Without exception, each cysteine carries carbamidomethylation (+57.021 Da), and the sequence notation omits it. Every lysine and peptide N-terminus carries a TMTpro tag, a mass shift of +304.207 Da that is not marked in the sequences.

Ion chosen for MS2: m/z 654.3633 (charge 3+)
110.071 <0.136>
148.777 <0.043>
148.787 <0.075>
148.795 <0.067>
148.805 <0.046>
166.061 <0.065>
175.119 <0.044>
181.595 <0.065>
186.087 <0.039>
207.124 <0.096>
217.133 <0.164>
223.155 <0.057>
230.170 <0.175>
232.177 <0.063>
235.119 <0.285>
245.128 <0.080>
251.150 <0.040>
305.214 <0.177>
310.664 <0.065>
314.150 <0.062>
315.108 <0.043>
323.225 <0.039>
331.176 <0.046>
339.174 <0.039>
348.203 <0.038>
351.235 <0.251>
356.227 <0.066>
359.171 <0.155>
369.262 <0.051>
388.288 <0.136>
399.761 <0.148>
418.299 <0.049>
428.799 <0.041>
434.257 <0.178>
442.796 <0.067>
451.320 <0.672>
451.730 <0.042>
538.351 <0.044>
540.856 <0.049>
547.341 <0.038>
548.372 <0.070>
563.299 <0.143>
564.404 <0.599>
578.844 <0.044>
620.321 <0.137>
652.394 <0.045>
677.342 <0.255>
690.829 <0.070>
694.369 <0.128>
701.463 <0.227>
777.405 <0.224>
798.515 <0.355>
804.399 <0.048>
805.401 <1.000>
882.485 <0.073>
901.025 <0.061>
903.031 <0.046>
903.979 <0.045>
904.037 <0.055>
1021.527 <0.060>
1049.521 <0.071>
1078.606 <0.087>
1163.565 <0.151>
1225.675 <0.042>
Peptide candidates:
#1 EEGGQPFNPHLK, 99%
Modifications: only the fixed ones | Mass error: +0.9 ppm | Intensity explained: 72% | Protein: Cytochrome P450 2J5 (Cyp2j5, O54749) | Species: Mus musculus | Observed mass: 1960.068 Da | Residues the ladder does not order: P6-F7
Peak labels: Imm-H = 110.071, internal GQ = 186.087, internal PH-CO = 207.124, internal PF-CO = 217.133, internal HL-CO = 223.155, internal PH = 235.119, internal PF = 245.128, internal HL = 251.150, cleaved tag = 305.214, internal PHL = 348.203, y3^2 = 351.235, internal PFN = 359.171, y4^2 = 399.761, b1 = 434.257, y1 = 451.320, b2 = 563.299, y2 = 564.404, y7^2 = 578.844, b3 = 620.321, b4 = 677.342, b10-NH3^2 = 690.829, y3 = 701.463, a5 = 777.405, y4 = 798.515, b5 = 805.401, a7 = 1021.527, b7 = 1049.521, b8 = 1163.565

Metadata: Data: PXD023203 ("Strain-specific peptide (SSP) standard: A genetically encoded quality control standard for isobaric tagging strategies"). Sampled organism(s): Mus musculus. Recorded for this sample: material: liver; mixed channels: liver from 8 mouse strains (129S1/SvImJ, A/J, C57BL/6J, CAST/EiJ, NOD/ShiLtJ, NZO/HlLtJ, PWK/PhJ, WSB/EiJ). The enzyme used for digestion was trypsin. Fragmentation: HCD; instrument: Orbitrap Eclipse.